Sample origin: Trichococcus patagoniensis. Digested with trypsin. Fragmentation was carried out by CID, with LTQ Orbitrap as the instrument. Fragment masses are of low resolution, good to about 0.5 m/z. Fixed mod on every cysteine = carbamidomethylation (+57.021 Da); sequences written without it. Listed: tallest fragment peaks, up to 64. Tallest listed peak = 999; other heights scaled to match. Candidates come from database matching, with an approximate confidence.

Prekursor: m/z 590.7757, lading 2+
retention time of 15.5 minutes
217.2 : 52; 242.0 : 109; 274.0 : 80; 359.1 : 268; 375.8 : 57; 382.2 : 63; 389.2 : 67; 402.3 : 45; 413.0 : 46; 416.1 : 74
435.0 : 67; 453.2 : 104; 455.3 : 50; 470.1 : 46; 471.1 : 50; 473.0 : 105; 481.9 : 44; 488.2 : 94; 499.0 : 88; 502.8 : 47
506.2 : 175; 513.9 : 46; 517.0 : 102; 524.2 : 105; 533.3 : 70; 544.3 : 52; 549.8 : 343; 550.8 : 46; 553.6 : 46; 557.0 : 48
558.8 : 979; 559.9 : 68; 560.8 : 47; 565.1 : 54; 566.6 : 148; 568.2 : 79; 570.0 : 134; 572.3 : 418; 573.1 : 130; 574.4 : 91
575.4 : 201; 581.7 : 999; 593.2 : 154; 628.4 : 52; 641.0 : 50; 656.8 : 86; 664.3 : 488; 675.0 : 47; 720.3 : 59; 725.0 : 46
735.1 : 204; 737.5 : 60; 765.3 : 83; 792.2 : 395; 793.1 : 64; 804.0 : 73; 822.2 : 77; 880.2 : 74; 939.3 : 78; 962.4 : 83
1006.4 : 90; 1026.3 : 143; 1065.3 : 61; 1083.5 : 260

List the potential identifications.
#1 PGSM[Oxidation]GAASFPSR | 99%

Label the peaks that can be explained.
242.0 b3+, 359.1 y3+, 389.2 b4+, 470.1 y9++, 488.2 y4-H2O+, 499.0 b6-H2O+, 506.2 y4+, 517.0 b6+, 570.0 b7-H2O+, 581.7 precursor-H2O++, 593.2 y5+, 664.3 y6+, 735.1 y7+, 792.2 y8+, 793.1 y8+ 13C, 822.2 b9+, 939.3 y9+, 1006.4 b11+, 1026.3 y10+, 1065.3 y11-H2O+, 1083.5 y11+

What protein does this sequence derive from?
Large ribosomal subunit protein uL3 (rplC, A0A2T5IPA3), residues 143 to 154.

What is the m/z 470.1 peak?
Identity of m/z 470.1: y9++ - the last 9 residues (MGAASFPSR), charge 2+.